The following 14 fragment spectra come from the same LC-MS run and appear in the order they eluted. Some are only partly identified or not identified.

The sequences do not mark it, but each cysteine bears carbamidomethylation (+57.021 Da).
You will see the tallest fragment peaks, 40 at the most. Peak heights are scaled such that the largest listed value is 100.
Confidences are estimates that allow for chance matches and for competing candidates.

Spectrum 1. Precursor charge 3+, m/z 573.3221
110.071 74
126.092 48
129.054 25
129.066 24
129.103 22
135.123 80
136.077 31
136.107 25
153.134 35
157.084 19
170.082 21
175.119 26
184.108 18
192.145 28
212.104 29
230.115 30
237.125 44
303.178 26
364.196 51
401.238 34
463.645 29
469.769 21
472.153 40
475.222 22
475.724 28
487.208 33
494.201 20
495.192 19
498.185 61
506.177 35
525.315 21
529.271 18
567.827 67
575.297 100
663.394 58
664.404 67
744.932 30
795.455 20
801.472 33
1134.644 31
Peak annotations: 153.13: y1 +K(+6), 664.40: y6, 801.47: y7 +H, 401.24: y7++, 469.77: y8++ +H, 1134.64: y10 +PV, 567.83: y10++, 663.39: y12++ +GK(+6), 744.93: y13++ +Y, 795.46: y14++ +T, 129.07: b2 +GA, 230.12: b3 +T, 135.12: y1-H2O, 136.11: y1-NH3, 212.10: b3-H2O, 192.15: GK(+6) internal, 110.07: immonium H, 136.08: immonium Y
Leading candidate: GATYGK(+6)PVHHGVNQLK(+6)
Confidence: very strong
Mass error: -1.0 ppm | From protein: Large ribosomal subunit protein eL15 (Rpl15, Q9CZM2) | Measured neutral mass: 1716.944 Da

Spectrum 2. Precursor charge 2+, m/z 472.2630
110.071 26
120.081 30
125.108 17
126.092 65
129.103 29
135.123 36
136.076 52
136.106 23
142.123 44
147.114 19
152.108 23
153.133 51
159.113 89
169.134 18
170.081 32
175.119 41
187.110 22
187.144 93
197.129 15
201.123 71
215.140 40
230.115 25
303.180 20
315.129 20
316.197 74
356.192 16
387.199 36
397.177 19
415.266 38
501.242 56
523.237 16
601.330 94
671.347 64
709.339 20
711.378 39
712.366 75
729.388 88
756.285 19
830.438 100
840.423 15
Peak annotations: 153.13: y1 +K(+6), 316.20: y2 +Y, 415.27: y3 +V, 601.33: y5 +GE, 729.39: y6 +Q, 830.44: y7 +T, 215.14: b2 +LT, 135.12: y1-H2O, 136.11: y1-NH3, 711.38: y6-H2O, 712.37: y6-NH3, 356.19: y6-H2O++, 197.13: b2-H2O, 187.14: a2, 230.12: TQ internal, 315.13: QGE internal, 136.08: immonium Y
Leading candidate: LTQGEVYK(+6)
Confidence: very strong
Mass error: -0.3 ppm | From protein: Fatty acid synthase (Fasn, P19096) | Measured neutral mass: 942.511 Da

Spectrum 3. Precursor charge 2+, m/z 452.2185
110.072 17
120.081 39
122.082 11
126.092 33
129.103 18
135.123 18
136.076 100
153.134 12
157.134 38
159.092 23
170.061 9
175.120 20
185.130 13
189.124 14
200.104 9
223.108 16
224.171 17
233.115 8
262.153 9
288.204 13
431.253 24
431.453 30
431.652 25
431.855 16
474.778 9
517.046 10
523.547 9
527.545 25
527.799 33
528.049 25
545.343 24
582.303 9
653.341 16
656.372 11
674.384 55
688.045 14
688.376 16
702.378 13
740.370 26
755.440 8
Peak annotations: 153.13: y1 +K(+6), 224.17: y2 +A, 582.30: y5 +GWD, 653.34: y6 +A, 740.37: y7 +S, 135.12: y1-H2O, 223.11: a2, 136.08: immonium Y, 159.09: immonium W
Leading candidate: YSAGWDAK(+6)
Confidence: strong
Mass error: -0.6 ppm | Measured neutral mass: 902.422 Da

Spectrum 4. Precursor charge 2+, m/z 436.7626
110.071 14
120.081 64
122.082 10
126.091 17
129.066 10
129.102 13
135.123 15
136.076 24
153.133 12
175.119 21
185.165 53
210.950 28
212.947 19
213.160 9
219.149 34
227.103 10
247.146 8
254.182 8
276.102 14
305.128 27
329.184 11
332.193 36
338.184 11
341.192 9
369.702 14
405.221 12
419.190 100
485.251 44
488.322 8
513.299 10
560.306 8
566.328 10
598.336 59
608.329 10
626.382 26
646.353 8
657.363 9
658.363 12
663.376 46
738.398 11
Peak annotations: 153.13: y1 +K(+6), 254.18: y2 +T, 513.30: y5 +ATS, 626.38: y6 +I, 247.15: b2 +FV, 135.12: y1-H2O, 219.15: a2, 120.08: immonium F
Leading candidate: FVIATSTK(+6)
Confidence: moderate
Measured neutral mass: 871.511 Da

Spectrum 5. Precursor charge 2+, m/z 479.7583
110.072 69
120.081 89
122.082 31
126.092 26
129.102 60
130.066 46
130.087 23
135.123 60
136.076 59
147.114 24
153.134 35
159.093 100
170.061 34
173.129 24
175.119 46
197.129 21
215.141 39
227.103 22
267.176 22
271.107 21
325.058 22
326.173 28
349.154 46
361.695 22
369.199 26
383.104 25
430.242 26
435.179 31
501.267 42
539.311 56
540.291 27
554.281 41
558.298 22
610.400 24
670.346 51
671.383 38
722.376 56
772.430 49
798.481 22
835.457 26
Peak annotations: 153.13: y1 +K(+6), 267.18: y2 +N, 430.24: y3 +Y, 558.30: y4 +Q, 671.38: y5 +I, 772.43: y6 +T, 135.12: y1-H2O, 540.29: y4-H2O, 136.08: immonium Y, 159.09: immonium W
Leading candidate: WTIQYNK(+6)
Confidence: very strong
Mass error: +0.5 ppm | From protein: C-1-tetrahydrofolate synthase, cytoplasmic (Mthfd1, Q922D8) | Measured neutral mass: 957.502 Da

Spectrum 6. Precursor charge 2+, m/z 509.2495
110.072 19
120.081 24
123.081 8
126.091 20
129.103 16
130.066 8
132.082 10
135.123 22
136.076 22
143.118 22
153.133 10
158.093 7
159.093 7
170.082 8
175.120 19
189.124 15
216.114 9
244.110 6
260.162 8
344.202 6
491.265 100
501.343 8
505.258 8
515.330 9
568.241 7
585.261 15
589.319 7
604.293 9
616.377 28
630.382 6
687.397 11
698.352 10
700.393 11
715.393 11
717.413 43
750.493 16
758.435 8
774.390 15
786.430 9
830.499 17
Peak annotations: 153.13: y1 +K(+6), 604.29: y5, 774.39: y7 +GL, 244.11: b2 +GW, 135.12: y1-H2O, 216.11: a2, 136.08: immonium Y, 159.09: immonium W
Leading candidate: GWGLYCAGK(+6)
Confidence: weak
Measured neutral mass: 1016.484 Da

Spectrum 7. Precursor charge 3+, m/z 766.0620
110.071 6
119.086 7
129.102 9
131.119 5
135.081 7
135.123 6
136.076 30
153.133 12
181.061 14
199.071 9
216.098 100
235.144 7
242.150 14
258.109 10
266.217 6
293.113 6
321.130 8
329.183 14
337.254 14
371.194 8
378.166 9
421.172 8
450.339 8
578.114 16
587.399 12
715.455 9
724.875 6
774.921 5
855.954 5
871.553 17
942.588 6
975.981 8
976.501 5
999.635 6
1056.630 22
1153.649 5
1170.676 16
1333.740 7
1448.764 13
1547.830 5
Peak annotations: 153.13: y1 +K(+6), 266.22: y2 +L, 337.25: y3 +A, 450.34: y4 +I, 587.40: y5 +H, 715.46: y6 +Q, 871.55: y8 +GV, 942.59: y9 +A, 1056.63: y11 +GG, 1170.68: y12 +N, 1333.74: y13 +Y, 1448.76: y14 +D, 1547.83: y15 +V, 855.95: y16++ +Y, 216.10: b2 +SQ, 329.18: b3 +I, 135.12: y1-H2O, 1153.65: y12-NH3, 975.98: y18-NH3++, 199.07: b2-NH3, 242.15: QI internal, 258.11: QE internal, 293.11: EY internal, 371.19: IQE internal, 378.17: YVD internal, 421.17: QEY internal, 110.07: immonium H, 136.08: immonium Y
Leading candidate: SQIQEYVDYNGGAGVQHIALK(+6)
Confidence: very strong
Mass error: +2.2 ppm | From protein: 4-hydroxyphenylpyruvate dioxygenase (Hpd, P49429) | Measured neutral mass: 2295.164 Da

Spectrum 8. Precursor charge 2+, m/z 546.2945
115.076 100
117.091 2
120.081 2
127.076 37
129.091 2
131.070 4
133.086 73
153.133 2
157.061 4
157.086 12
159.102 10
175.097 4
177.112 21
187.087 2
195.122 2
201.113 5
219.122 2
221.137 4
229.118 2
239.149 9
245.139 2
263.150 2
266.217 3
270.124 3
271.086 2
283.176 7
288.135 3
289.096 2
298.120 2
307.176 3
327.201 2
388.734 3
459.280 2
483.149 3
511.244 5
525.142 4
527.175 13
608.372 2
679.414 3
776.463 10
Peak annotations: 153.13: y1 +K(+6), 266.22: y2 +L, 608.37: y5 +NLD, 679.41: y6 +A, 776.46: y7 +P, 388.73: y7++, 298.12: b2-H2O, 288.14: a2
Leading candidate: EWPANLDLK(+6)
Confidence: moderate
Measured neutral mass: 1090.574 Da

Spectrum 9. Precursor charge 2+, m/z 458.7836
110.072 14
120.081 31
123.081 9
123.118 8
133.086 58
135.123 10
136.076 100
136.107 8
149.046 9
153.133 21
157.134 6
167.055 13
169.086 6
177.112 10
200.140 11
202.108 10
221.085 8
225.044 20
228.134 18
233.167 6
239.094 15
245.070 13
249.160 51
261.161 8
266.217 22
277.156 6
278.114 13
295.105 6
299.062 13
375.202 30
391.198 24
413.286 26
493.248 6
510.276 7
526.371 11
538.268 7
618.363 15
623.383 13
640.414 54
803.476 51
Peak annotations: 153.13: y1 +K(+6), 266.22: y2 +L, 413.29: y3 +F, 526.37: y4 +L, 640.41: y5 +N, 803.48: y6 +Y, 277.16: b2 +LY, 391.20: b3 +N, 135.12: y1-H2O, 136.11: y1-NH3, 623.38: y5-NH3, 249.16: a2, 200.14: NL-CO internal, 228.13: NL internal, 233.17: LF-CO internal, 261.16: LF internal, 278.11: YN internal, 375.20: NLF internal, 538.27: YNLF internal, 120.08: immonium F, 136.08: immonium Y
Leading candidate: LYNLFLK(+6)
Confidence: very strong
Mass error: +0.1 ppm | From protein: Succinate--CoA ligase [ADP-forming] subunit beta, mitochondrial (Sucla2, Q9Z2I9) | Measured neutral mass: 915.553 Da

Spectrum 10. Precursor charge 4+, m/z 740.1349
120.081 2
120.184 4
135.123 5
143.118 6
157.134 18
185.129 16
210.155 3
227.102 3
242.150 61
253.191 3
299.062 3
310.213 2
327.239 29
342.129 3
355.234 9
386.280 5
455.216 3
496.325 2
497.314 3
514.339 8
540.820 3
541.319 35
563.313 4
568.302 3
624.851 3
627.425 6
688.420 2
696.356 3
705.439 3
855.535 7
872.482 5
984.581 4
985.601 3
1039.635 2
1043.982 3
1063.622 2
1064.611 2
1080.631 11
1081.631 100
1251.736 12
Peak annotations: no ion series assigned
Leading candidate: not identified
Measured neutral mass: 2956.510 Da

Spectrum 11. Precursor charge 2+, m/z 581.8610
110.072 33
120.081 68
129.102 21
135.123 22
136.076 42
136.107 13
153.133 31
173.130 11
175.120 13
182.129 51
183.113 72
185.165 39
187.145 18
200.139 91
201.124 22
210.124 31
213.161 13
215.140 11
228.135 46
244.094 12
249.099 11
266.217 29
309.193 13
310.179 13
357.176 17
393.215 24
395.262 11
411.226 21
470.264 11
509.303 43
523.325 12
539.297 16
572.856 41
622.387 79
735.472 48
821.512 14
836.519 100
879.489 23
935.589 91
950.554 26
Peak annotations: 153.13: y1 +K(+6), 266.22: y2 +L, 395.26: y3 +E, 509.30: y4 +N, 622.39: y5 +L, 735.47: y6 +L, 836.52: y7 +T, 935.59: y8 +V, 228.14: b2 +QV, 135.12: y1-H2O, 136.11: y1-NH3, 210.12: b2-H2O, 309.19: b3-H2O, 310.18: b3-NH3, 411.23: b4-NH3, 523.33: b5-H2O, 879.49: b8-H2O, 200.14: a2, 572.86: precursor-H2O++, 173.13: VT-CO internal, 183.11: VT-H2O internal, 187.15: TL-CO internal, 201.12: VT internal, 215.14: TL internal, 244.09: NE internal, 357.18: LNE internal, 470.26: LLNE internal
Leading candidate: QVVTLLNELK(+6)
Confidence: very strong
Mass error: +0.9 ppm | Measured neutral mass: 1161.707 Da

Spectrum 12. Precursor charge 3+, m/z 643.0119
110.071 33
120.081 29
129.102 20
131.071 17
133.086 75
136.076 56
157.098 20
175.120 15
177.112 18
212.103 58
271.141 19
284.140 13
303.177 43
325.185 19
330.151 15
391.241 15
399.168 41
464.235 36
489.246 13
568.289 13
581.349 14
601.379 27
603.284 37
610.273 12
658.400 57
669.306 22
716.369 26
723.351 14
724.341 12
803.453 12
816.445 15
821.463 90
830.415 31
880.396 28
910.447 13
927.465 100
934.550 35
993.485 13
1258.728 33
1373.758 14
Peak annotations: 391.24: y3 +HTK(+6), 601.38: y5 +PL, 658.40: y6 +G, 821.46: y7 +Y, 934.55: y8 +L, 581.35: y10++ +NI, 1258.73: y11 +P, 1373.76: y12 +D, 157.10: b2 +VG, 271.14: b3 +N, 669.31: b6 +PWD, 880.40: b8 +PN, 993.49: b9 +I, 803.45: y7-H2O, 129.10: a2, 212.10: NP internal, 284.14: PW internal, 399.17: PWD internal, 723.35: PWDPNI internal, 110.07: immonium H, 136.08: immonium Y
Leading candidate: VGNPWDPNILYGPLHTK(+6)
Confidence: very strong
Mass error: +2.3 ppm | From protein: Alpha-aminoadipic semialdehyde dehydrogenase (Aldh7a1, Q9DBF1) | Measured neutral mass: 1926.014 Da

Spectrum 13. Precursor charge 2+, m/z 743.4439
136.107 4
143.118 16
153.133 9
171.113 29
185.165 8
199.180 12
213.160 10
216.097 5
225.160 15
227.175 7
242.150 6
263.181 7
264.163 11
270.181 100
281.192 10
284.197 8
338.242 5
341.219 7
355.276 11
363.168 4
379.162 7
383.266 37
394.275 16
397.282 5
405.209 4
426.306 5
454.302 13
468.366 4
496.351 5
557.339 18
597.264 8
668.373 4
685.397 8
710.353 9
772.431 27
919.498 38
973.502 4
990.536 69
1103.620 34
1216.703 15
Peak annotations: 153.13: y1 +K(+6), 281.19: y2 +Q, 394.28: y3 +L, 557.34: y4 +Y, 685.40: y5 +Q, 772.43: y6 +S, 919.50: y7 +F, 990.54: y8 +A, 1103.62: y9 +I, 1216.70: y10 +L, 171.11: b2 +GL, 270.18: b3 +V, 383.27: b4 +L, 496.35: b5 +I, 136.11: y1-NH3, 263.18: y2-H2O, 264.16: y2-NH3, 668.37: y5-NH3, 973.50: y8-NH3, 143.12: a2, 185.17: LV-CO internal, 199.18: LI-CO internal, 213.16: LV internal, 216.10: SQ internal, 227.18: LI internal, 242.15: LQ internal, 363.17: FSQ internal, 379.16: SQY internal, 397.28: VLIA internal
Leading candidate: GLVLIAFSQYLQK(+6)
Confidence: very strong
Mass error: +2.3 ppm | From protein: Albumin (Alb, P07724) | Measured neutral mass: 1484.873 Da

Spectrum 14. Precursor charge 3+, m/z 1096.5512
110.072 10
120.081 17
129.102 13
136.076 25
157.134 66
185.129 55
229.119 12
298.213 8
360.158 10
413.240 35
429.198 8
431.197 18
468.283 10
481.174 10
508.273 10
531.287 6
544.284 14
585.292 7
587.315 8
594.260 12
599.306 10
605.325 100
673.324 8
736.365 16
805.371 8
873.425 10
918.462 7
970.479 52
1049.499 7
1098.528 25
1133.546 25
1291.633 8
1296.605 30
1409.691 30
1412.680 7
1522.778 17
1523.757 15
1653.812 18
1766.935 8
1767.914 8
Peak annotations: 508.27: y4, 605.33: y5 +P, 736.37: y6 +M, 873.43: y7 +H, 970.48: y8 +P, 1133.55: y9 +Y, 1296.61: y10 +Y, 1409.69: y11 +L, 1522.78: y12 +I, 1653.81: y13 +M, 185.13: b2 +AI, 298.21: b3 +I, 413.24: b4 +D, 544.28: b5 +M, 587.32: y5-H2O, 157.13: a2, 229.12: ID internal, 360.16: IDM internal, 429.20: ADLE internal, 110.07: immonium H, 136.08: immonium Y
Leading candidate: AIIDMYTEGVADLEIMILYYPHMPPEEK(+6)
Confidence: strong
Mass error: +11.3 ppm | From protein: Glutathione S-transferase A3 (Gsta3, P30115) | Measured neutral mass: 3286.632 Da

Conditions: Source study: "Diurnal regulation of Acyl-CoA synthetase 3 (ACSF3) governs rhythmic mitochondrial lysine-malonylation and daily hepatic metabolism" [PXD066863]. organism=Mus musculus. Sample details: material: liver; genotype: Acsf3 knockdown (sh-Acsf3); time: 21 hour; extract: anti-malonyl-lysine antibody enrichment; spike-in: heavy SILAC liver reference mix. The enzyme used for digestion was trypsin. MS2 spectra: HCD, acquired on Orbitrap Exploris 480.